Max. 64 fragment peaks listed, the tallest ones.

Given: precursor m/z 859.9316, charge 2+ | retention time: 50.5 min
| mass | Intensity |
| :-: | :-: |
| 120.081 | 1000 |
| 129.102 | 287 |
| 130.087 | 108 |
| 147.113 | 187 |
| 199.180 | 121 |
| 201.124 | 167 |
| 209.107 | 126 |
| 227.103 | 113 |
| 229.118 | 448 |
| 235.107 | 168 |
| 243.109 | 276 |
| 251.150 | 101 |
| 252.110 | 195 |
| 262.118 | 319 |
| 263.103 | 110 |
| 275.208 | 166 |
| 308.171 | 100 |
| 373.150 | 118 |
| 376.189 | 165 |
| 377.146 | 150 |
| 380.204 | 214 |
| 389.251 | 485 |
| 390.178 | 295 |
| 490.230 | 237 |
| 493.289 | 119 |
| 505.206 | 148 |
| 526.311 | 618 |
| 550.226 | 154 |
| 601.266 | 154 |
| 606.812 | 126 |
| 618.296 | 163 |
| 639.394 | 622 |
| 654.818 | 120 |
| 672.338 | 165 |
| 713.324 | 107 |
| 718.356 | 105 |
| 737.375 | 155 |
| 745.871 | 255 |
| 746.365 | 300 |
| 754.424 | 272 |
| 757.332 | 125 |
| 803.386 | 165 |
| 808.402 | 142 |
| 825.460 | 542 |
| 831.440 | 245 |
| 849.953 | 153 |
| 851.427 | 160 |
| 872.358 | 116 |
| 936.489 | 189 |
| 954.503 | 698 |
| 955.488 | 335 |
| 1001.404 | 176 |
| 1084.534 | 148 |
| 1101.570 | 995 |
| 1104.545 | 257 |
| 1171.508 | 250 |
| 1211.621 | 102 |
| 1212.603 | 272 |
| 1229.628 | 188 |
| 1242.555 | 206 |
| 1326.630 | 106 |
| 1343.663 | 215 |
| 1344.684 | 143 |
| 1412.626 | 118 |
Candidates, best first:
- IDFNQFEADIHNKK 0.99
PTMs: none | Elemental formula: C77H115N21O24 | Theoretical neutral mass: 1717.8424 Da | Organism: Drosophila melanogaster | Measured neutral mass: 1717.849 Da | Residues whose order the peaks leave open: none
Matched peaks:
120.081	F immonium
129.102	y1-H2O
130.087	y1-NH3
147.113	y1
201.124	a2
229.118	b2
235.107	DF-CO internal
243.109	NQ internal
251.150	IH internal
252.110	HN internal
262.118	FN internal
263.103	DF internal
275.208	y2
376.189	b3
377.146	DFN internal
380.204	HNK internal
389.251	y3
390.178	FNQ internal
490.230	b4
493.289	IHNK internal
505.206	DFNQ internal
526.311	y4
601.266	b5-NH3
606.812	y10-NH3²⁺
618.296	b5
639.394	y5
672.338	y11²⁺
745.871	y12²⁺
754.424	y6
803.386	y13²⁺
825.460	y7
851.427	precursor-NH3²⁺
936.489	y8-H2O
954.503	y8
1084.534	y9-NH3
1101.570	y9
1211.621	y10-H2O
1212.603	y10-NH3
1229.628	y10
1326.630	y11-NH3
1343.663	y11

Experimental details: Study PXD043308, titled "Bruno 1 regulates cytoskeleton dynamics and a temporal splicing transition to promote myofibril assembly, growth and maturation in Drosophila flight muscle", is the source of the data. Material from Drosophila melanogaster was analysed. Experimental condition: material: flight muscle. The digest was prepared with trypsin. The spectra come from Q Exactive HF, and fragmentation was by HCD.